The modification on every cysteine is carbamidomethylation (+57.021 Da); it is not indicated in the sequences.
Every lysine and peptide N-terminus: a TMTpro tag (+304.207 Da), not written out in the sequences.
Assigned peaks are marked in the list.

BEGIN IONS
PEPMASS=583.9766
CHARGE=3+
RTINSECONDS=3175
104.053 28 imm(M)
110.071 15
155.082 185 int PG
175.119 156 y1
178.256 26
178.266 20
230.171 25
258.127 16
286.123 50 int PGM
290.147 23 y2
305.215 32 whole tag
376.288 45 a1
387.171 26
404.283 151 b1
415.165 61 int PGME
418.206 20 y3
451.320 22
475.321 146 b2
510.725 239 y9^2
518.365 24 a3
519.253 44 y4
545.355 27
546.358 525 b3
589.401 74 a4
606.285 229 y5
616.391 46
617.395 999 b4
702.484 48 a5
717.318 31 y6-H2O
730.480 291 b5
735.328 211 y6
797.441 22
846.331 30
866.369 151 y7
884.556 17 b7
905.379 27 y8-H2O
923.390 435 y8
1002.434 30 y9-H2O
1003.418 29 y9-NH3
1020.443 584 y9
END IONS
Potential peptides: {"VAAALPGMESTQDR": "99%"}
Modifications: only the fixed ones
Formula: C67[13C]7H125N19[15N]2O25S
Theoretical neutral mass: 1748.9052 Da
Precursor mass error: +1.6 ppm
Explained intensity: 95%
Backbone bonds with an ion: 13 of 13
From protein: Ras-related protein Rab-6A (Rab6a, P35279)
Position in protein: 170-183
Taxon: Mus musculus
Measured neutral mass: 1748.908 Da
Stretches of unproven order: none

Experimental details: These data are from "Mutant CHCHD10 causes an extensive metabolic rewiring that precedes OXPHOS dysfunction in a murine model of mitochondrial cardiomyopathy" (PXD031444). Sample species: Mus musculus. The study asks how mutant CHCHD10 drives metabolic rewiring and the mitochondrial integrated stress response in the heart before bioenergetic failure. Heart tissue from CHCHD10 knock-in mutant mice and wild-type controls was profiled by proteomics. Heart tissue was minced, homogenized and lysed in 9 M urea, 50 mM Tris pH 8 with phosphatase and protease inhibitors. LC-MS/MS was run on an Orbitrap Fusion Lumos. Conditions of this sample: material: heart. The sample was digested using trypsin. Run on Orbitrap Fusion Lumos, fragmented with HCD.